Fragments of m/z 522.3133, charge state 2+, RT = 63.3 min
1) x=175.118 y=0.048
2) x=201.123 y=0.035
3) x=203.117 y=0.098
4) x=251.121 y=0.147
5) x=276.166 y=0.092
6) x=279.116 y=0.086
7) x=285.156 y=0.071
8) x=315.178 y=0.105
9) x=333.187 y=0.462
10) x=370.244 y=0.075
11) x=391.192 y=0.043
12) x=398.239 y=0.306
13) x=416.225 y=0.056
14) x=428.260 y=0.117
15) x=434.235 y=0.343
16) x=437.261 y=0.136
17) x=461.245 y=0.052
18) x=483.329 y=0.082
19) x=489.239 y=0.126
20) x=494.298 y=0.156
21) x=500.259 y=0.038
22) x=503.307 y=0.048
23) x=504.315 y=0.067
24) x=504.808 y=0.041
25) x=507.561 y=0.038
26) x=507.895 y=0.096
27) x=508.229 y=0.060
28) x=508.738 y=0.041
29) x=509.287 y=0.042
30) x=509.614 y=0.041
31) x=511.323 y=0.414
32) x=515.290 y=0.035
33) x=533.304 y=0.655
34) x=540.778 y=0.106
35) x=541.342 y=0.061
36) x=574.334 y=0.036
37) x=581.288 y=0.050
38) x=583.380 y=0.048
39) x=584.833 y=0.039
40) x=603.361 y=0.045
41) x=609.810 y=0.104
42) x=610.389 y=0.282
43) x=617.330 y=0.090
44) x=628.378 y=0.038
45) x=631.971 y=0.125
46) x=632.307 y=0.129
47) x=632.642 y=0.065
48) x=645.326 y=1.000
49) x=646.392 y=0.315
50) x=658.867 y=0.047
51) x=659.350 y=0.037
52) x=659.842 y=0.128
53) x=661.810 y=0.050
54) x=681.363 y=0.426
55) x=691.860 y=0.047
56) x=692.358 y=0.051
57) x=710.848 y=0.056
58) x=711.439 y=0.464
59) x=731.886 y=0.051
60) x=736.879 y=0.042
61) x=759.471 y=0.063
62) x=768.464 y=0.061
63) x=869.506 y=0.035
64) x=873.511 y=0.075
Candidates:
* GINLIVTGTR [99%]
PTMs: none | Molecular formula: C45H82N14O14 | Calculated monoisotopic mass: 1042.6135 Da | Mass error: -1.4 ppm | Share of listed intensity explained: 54% | Bonds covered: 8 of 9 | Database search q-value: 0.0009 | Order not shown by the fragments: G1-I2
Fragment ions:
y1: 175.118
internal-VT: 201.123
y2: 276.166
b3: 285.156
y3-H2O: 315.178
y3: 333.187
a4: 370.244
b4: 398.239
y4-H2O: 416.225
y8-H2O(2+): 428.260
y4: 434.235
y8(2+): 437.261
a5: 483.329
b5-NH3: 494.298
b5: 511.323
y5-H2O: 515.290
y5: 533.304
b6: 610.389
y6-H2O: 628.378
y6: 646.392
b7: 711.439
y7: 759.471
b8: 768.464
b9: 869.506
y8: 873.511

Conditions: The proteins had been digested by trypsin. MS/MS on LTQ Orbitrap Velos, fragmentation by CID.